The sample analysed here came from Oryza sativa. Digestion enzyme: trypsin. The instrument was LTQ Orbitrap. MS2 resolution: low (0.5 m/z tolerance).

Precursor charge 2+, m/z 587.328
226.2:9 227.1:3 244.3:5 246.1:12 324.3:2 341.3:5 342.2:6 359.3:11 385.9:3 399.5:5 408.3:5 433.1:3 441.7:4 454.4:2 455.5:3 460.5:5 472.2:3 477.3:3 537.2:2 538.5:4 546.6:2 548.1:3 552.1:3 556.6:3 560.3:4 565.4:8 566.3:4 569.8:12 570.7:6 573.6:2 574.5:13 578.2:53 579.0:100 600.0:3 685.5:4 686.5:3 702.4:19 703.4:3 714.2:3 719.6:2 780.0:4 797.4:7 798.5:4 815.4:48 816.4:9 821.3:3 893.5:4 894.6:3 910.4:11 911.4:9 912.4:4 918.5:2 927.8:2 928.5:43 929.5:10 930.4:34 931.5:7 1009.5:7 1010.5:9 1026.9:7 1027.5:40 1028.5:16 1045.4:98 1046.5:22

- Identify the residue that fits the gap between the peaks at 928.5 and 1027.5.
  The distance between the peaks is 99.0, which fits the residue mass of valine (V), 99.1.

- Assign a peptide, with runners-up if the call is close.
  KDDLQNTIVK
Match probability: 0.99

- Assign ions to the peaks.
  226.2  b2-H2O
246.1  y2
359.3  y3
454.4  b4-H2O
472.2  b4
574.5  y5
578.2  precursor-H2O++
702.4  y6
703.4  y6 isotope
714.2  b6
815.4  y7 or b7
910.4  b8-H2O
928.5  b8
929.5  b8 isotope
930.4  y8
931.5  y8 isotope
1009.5  b9-H2O
1010.5  b9-NH3
1027.5  b9
1045.4  y9
1046.5  y9 isotope

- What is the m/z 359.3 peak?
  You are looking at y3 at m/z 359.3, which corresponds to the last 3 residues (IVK), charge 1+.

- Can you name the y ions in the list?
  y2, y3, y5, y6, y8 and y9.

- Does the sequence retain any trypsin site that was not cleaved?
  Cleavage did not occur after K1; the total is 1.

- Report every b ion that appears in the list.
  b4, b6, b8 and b9.